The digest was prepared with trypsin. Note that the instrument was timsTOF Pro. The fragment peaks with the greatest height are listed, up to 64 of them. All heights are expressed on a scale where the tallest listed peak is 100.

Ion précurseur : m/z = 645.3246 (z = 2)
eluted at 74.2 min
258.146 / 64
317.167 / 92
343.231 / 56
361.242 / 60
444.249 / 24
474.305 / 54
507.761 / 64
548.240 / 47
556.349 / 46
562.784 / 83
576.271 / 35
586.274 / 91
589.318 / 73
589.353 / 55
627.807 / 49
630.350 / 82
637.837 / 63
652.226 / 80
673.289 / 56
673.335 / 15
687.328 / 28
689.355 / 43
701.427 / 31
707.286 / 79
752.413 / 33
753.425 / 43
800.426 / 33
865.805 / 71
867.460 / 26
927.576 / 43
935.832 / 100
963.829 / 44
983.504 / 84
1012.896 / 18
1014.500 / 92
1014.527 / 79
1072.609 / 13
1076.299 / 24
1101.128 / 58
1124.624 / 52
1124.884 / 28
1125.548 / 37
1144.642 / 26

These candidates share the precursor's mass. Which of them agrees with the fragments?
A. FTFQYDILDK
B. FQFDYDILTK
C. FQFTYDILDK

B, which is FQFDYDILTK. b and y ions matched in the spectrum: 0 for A, 6 for B and 3 for C.

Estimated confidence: 99%
Fragment annotation: 343.231 is y3-H2O; 361.242 is y3; 507.761 is y8²⁺; 562.784 is y9-H2O²⁺; 589.353 is y5; 752.413 is y6; 867.460 is y7; 1014.527 is y8; 1125.548 is y9-NH3